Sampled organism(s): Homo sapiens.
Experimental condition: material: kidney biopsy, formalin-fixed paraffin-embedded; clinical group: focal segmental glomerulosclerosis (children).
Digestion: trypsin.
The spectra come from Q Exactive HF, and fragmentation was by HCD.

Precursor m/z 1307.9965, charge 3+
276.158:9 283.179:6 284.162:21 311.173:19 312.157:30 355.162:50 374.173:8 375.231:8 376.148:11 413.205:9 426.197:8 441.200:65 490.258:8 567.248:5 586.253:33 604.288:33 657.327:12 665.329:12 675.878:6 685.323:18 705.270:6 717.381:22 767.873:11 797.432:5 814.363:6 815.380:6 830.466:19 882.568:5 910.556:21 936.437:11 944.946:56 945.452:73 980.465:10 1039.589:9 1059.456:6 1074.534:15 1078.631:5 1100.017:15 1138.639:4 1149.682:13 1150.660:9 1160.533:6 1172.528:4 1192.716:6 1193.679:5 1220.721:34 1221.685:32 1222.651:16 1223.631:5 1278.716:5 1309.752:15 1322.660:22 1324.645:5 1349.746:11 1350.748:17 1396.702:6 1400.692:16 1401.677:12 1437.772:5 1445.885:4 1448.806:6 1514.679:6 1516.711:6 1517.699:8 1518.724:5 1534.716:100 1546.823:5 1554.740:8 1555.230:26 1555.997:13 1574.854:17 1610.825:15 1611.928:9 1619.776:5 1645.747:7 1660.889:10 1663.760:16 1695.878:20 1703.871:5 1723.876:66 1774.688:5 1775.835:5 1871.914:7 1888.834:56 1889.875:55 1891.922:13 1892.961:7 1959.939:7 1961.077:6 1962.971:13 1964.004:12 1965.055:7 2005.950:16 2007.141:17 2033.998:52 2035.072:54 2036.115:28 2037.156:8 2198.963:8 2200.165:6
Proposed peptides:
1) [Gln->pyro-Glu]-QVYPDVEPGYLRPLIPAAAPQEPDTFEDIINDVEK (confidence 99%)
Chemical formula: C179H269N41O58; Mass error: +8.1 ppm; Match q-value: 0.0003; Protein match: Aromatic-L-amino-acid decarboxylase (DDC, P20711); Residues: 28-62; Protein's organism: Homo sapiens; Order not shown by the fragments: Q1-Y3, P4-D5, P8-R12, P13-L14, P16-A18, P20-Q21, P23-D24, T25-F26, E27-D28, E34-K35
Assignments:
  276.158 y(2)
  311.173 int. PAAA
  312.157 int. PDV
  355.162 int. PQE
  374.173 b(3)
  375.231 y(3)
  426.197 int. APQE
  441.200 int. PDVE
  490.258 y(4)
  586.253 b(5)
  604.288 y(5)
  657.327 a(6)
  685.323 b(6)
  717.381 y(6)
  767.873 y(13)++
  814.363 b(7)
  830.466 y(7)
  936.437 y(16)-NH3++
  944.946 y(16)++
  945.452 y(16)++ M+1
  980.465 y(17)++
  1074.534 y(9)
  1100.017 y(20)++
  1322.660 y(11)
  1400.692 b(12)
  1516.711 y(13)-H2O
  1517.699 y(13)-NH3
  1534.716 y(13)
  1610.825 b(14)
  1645.747 y(14)-H2O
  1663.760 y(14)
  1959.939 y(17)